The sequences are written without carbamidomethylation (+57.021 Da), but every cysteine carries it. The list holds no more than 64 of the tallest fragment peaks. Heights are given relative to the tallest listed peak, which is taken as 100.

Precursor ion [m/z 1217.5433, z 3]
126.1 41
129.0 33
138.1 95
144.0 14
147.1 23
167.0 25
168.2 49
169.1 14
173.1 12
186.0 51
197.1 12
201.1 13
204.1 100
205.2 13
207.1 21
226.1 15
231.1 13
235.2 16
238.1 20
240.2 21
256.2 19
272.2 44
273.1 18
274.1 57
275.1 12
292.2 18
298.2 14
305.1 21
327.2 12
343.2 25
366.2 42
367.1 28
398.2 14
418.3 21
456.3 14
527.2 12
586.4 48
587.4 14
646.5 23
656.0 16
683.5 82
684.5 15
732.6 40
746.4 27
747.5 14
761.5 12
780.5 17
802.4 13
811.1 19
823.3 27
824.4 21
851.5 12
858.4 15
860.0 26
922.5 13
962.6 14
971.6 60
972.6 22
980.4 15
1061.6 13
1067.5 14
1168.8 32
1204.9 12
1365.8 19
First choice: no confident match
Neutral mass: 3649.608 Da

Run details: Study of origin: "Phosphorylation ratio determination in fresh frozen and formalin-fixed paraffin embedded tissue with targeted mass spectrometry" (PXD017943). Material from Homo sapiens was analysed. Conditions of this sample: material: fresh frozen brain tissue; clinical group: normal brain. What were the spectra measured on? Orbitrap Fusion Lumos. Expect fragment mass errors of up to 0.5 m/z.